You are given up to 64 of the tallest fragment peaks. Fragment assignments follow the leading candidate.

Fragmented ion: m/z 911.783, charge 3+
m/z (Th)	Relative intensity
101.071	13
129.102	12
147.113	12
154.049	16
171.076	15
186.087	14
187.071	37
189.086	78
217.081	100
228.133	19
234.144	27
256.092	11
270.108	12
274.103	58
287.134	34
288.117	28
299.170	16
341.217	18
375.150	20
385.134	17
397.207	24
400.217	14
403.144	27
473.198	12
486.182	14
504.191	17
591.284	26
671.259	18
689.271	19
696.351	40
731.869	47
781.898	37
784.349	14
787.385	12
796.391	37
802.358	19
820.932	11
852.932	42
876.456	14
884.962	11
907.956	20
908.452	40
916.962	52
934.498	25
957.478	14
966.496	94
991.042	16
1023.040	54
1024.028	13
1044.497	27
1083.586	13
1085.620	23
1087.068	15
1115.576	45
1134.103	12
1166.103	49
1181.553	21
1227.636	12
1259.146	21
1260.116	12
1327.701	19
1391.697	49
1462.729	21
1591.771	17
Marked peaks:
| m/z | ion |
|---|---|
| 147.113 | y1 |
| 234.144 | y2 |
| 397.207 | y3 |
| 957.478 | y8 |
| 1044.497 | y9 |
| 1181.553 | y10 |
| 591.284 | y10++ |
| 1391.697 | y12 |
| 696.351 | y12++ |
| 1462.729 | y13 |
| 731.869 | y13++ |
| 1591.771 | y14 |
| 796.391 | y14++ |
| 852.932 | y15++ |
| 916.962 | y16++ |
| 966.496 | y17++ |
| 1023.040 | y18++ |
| 1087.068 | y19++ |
| 1115.576 | y20++ |
| 1166.103 | y21++ |
| 217.081 | b2 |
| 274.103 | b3 |
| 403.144 | b4 |
| 504.191 | b5 |
| 689.271 | b7 |
| 802.358 | b8 |
| 129.102 | y1-H2O |
| 1327.701 | y12-CH4SO |
| 787.385 | y14-H2O++ |
| 820.932 | y15-CH4SO++ |
| 884.962 | y16-CH4SO++ |
| 907.956 | y16-H2O++ |
| 908.452 | y16-NH3++ |
| 934.498 | y17-CH4SO++ |
| 991.042 | y18-CH4SO++ |
| 1083.586 | y20-CH4SO++ |
| 1134.103 | y21-CH4SO++ |
| 256.092 | b3-H2O |
| 385.134 | b4-H2O |
| 486.182 | b5-H2O |
| 671.259 | b7-H2O |
| 784.349 | b8-H2O |
| 189.086 | a2 |
| 375.150 | a4 |
| 186.087 | int(GQ) |
| 187.071 | int(EG) |
| 228.133 | int(VQ) |
| 270.108 | int(GET-H2O) |
| 287.134 | int(TGQ) |
| 288.117 | int(GET) |
| 299.170 | int(GQI) |
| 341.217 | int(QIV) |
| 400.217 | int(TGQI) |
| 101.071 | immonium Q |
Top hit: SEGETGQIVQIEAPIHSSNVM[+15.9949]LYSK
How sure: 0.99
PTMs: oxidation on M21
Elemental formula: C117H189N31O42S
Monoisotopic mass: 2732.3327 Da
Matched intensity: 90%
Bonds covered: 18 of 24
Order taken from the database: S1-E2, P14-I15, S18-L22

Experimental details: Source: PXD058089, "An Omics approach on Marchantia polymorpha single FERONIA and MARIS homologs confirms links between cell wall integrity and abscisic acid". Sample origin: Marchantia polymorpha. Experimental condition: run type: fraction series; material: thallus with rhizoids; pooled conditions: Tak-1, Tak-2, Mpfer-1, Mpmri-1; extract: strong cation exchange fractionation; fraction: SCX fraction 6. Enzyme used for proteolysis: trypsin. Spectra were recorded on Q Exactive Plus using HCD fragmentation.